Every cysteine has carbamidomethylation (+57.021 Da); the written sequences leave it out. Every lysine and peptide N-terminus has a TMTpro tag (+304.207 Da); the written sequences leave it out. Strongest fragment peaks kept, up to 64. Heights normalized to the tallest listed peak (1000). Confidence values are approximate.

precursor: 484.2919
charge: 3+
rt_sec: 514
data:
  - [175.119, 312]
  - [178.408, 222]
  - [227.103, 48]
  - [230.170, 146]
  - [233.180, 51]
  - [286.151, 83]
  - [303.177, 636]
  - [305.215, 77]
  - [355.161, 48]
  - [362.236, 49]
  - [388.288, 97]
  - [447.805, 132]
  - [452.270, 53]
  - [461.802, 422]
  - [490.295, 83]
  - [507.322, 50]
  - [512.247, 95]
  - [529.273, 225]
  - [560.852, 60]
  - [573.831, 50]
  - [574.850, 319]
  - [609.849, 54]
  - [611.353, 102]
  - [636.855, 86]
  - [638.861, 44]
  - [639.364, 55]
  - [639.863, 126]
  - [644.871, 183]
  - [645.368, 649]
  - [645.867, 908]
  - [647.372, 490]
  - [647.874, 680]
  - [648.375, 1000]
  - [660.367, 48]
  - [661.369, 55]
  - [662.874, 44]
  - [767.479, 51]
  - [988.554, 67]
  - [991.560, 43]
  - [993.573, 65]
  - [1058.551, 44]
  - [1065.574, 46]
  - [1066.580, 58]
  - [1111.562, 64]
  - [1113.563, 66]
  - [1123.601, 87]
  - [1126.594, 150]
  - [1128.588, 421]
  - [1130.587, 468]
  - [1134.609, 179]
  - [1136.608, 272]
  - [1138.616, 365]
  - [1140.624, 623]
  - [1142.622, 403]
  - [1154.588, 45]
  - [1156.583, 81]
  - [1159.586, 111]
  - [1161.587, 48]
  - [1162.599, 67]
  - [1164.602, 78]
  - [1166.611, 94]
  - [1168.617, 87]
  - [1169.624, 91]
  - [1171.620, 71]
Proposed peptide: GQKPEQR
Estimated probability: 0.95
Modifications: only the fixed ones
Mass error: -0.7 ppm
Bond coverage: 5 of 6
From protein: Histone H1.10 (H1-10, Q92522)
Location: 164-170
Taxon: Homo sapiens
Stretches of unproven order: P4-E5
Ions assigned:
175.12	y1
286.15	y2-NH3
303.18	y2
305.22	intact tag
362.24	b1
461.80	b3²⁺
490.30	b2
512.25	y4-NH3
529.27	y4
574.85	b5²⁺

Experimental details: In terms of species, the sample is from Homo sapiens. Recorded for this sample: strain: HCT116; material: cell lysate; extract: soluble fraction after 48-58 °C heat gradient; multiplexed treatments: water control, O-acetyl-ADP-ribose, ADP-ribose, nicotinamide, NAD, AMP (1 mM each). Digestion enzyme: trypsin. The mass spectrometer used was Orbitrap Fusion Lumos, with HCD as the fragmentation method.